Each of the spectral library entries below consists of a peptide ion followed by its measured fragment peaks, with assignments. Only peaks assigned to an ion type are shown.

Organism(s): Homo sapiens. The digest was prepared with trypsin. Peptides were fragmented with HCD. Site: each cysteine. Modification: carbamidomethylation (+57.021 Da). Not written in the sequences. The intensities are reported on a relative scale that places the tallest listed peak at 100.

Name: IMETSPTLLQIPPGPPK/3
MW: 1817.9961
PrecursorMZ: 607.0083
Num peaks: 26
129.103 4 y1-H2O
147.114 4 y1
155.082 3 internal-PG
181.098 4 internal-PT-H2O
199.109 2 internal-PT
217.138 14 a2
227.177 2 internal-LL
242.151 8 internal-LQ
244.167 4 y2
245.133 5 b2
296.677 10 y6 2+
341.220 10 y3
349.188 2 internal-PPGP
398.242 8 y4
495.296 14 y5
544.248 3 b5-H2O
553.340 5 internal-PTLLQ
562.254 4 b5
592.348 100 y6
705.430 21 y7
742.343 9 b7-H2O
760.357 5 b7
816.468 8 y8-NH3
833.487 9 y8
873.446 10 b8
946.578 6 y9
Confidence in the match: 0.99

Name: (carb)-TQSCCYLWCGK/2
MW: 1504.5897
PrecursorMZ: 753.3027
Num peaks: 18
101.071 44 immonium Q
129.102 57 y1-H2O
130.087 15 y1-NH3
133.043 21 immonium C(cam)
136.076 26 immonium Y
147.113 30 y1
159.092 19 immonium W
204.134 54 y2
255.108 36 b2-H2O
273.120 8 b2
342.136 16 b3-H2O
360.152 18 b3
364.165 100 y3
550.244 69 y4
663.325 31 y5
986.424 21 y7
1146.451 16 y8
1233.492 21 y9
Confidence in the match: 0.99

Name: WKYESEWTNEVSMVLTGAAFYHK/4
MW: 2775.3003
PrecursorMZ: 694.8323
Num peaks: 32
129.102 31 y1-H2O
136.076 22 immonium Y
147.113 12 y1
159.092 100 immonium W
191.085 10 internal-SM-CO
216.098 18 internal-TN
217.082 11 internal-ES
219.080 14 internal-SM
244.093 17 internal-NE
266.161 11 y2-H2O
284.171 16 y2
293.113 17 internal-YE
298.156 30 b2-NH3
315.182 20 b2
318.148 24 internal-VSM
343.161 13 internal-NEV
447.236 18 y3
594.304 23 y4
662.839 42 y12 2+
665.348 26 y5
712.373 30 y13 2+
736.384 17 y6
793.401 92 y7
806.343 15 b6-NH3
823.363 31 b6
833.914 21 y15 2+
876.428 10 y8-H2O
884.436 15 y16 2+
894.450 75 y8
1007.531 62 y9
1106.603 19 y10
1324.669 15 y12
Confidence in the match: 0.99